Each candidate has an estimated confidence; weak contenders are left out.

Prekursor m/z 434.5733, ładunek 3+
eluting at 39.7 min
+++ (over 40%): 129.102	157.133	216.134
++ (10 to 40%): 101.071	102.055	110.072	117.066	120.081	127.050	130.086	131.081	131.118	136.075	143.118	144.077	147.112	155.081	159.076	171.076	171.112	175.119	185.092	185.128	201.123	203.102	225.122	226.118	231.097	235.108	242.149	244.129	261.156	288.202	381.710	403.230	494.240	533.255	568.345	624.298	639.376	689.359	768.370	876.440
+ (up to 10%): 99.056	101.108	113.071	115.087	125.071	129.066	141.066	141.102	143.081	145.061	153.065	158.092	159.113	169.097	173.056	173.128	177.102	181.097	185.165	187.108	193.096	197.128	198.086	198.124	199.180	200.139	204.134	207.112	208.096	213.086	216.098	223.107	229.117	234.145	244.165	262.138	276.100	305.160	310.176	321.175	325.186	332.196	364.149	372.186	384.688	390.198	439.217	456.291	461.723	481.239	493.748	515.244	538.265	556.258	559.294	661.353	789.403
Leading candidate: ALLQSGAKPDSSK
Conf.: high, 99%
Mass error: -0.5 ppm
Matched intensity: 33%
Cleavages seen: 8 of 12
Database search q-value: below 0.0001
Protein: Glycogen debranching enzyme isoform X2 (agla, A0AC58H2E3)
Protein positions: 315-327
Species: Danio rerio
Precursor neutral mass: 1300.698 Da
Peak assignments: 147.112 = y1, 234.145 = y2, 321.175 = y3, 533.255 = y5, 661.353 = y6, 789.403 = y8, 876.440 = y9, 559.294 = y11++, 185.128 = b2, 129.102 = y1-H2O, 130.086 = y1-NH3, 216.134 = y2-H2O, 515.244 = y5-H2O, 493.748 = y10-H2O++, 494.240 = y10-NH3++, 157.133 = a2, 198.086 = int(SGA-H2O), 216.098 = int(SGA), 101.071 = Q immonium, 101.108 = K immonium

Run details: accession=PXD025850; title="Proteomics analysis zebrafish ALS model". Organism: Danio rerio. Experimental condition: material: whole larvae; time: 6 days post fertilization. Digestion enzyme: trypsin. Measurements were performed with Q Exactive as the instrument.